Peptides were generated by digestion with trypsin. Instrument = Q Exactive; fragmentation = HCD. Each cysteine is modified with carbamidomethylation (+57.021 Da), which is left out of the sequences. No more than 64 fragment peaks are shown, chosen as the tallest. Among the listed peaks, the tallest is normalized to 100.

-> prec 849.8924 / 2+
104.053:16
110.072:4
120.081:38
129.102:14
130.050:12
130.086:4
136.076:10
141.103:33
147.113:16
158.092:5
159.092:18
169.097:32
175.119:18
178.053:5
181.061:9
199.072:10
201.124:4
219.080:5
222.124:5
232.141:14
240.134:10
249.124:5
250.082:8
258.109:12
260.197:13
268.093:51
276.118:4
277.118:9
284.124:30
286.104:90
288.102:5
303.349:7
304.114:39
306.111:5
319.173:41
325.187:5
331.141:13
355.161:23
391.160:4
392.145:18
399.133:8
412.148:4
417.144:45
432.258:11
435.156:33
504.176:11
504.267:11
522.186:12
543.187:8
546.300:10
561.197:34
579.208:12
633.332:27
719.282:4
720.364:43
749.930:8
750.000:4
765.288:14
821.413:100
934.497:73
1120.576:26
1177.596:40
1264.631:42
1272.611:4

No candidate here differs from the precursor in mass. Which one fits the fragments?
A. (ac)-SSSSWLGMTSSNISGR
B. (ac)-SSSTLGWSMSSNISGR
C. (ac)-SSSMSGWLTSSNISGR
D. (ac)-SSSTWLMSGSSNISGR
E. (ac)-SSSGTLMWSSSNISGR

Candidate C. Tally of matched b and y ions: 10 for A, 9 for B, 18 for C, 9 for D and 9 for E.

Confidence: confident, 99%
Interpreted peaks:
- 104.053: M immonium
- 130.050: b1
- 158.092: y1-NH3
- 159.092: W immonium
- 175.119: y1
- 199.072: b2-H2O
- 201.124: internal-IS
- 219.080: internal-SM
- 232.141: y2
- 276.118: a3
- 286.104: b3-H2O
- 288.102: internal-SSM-H2O
- 304.114: b3
- 306.111: internal-SSM
- 319.173: y3
- 331.141: internal-SGW
- 417.144: b4-H2O
- 432.258: y4
- 435.156: b4
- 504.176: b5-H2O
- 522.186: b5
- 546.300: y5
- 561.197: b6-H2O
- 579.208: b6
- 633.332: y6
- 720.364: y7
- 765.288: b7
- 821.413: y8
- 934.497: y9
- 1120.576: y10
- 1177.596: y11
- 1264.631: y12